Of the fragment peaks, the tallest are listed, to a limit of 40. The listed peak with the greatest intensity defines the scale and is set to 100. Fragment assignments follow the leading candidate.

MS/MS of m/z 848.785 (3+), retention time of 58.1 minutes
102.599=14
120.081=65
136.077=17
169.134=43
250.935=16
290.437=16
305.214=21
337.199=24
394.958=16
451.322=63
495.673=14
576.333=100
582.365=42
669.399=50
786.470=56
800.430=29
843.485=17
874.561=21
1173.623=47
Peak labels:
120.081: immonium F
305.214: cleaved tag
451.322: y1
576.333: b3
582.365: y2
669.399: y3
786.470: b5
800.430: y4
843.485: b6
1173.623: b10
Sequences that fit:
  (tmtpro)-VGDPLGESGGPVLDFMSMK(tmtpro): 90%
Modified residues: a TMTpro tag on the N-terminus and a TMTpro tag on K19
Theoretical neutral mass: 2543.3261 Da
Share of listed intensity explained: 73%
Cleavages seen: 8 of 18
From protein: Bromodomain-containing protein 9 (Brd9, Q3UQU0)
Species: Mus musculus
Order not fixed by the main ion series: V1-D3, P4-L5, E7-G10, P11-F15

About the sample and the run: Taxon: Mus musculus. Conditions of this sample: material: medial prefrontal cortex. Protein digestion was performed with trypsin. The instrument was Orbitrap Fusion Lumos.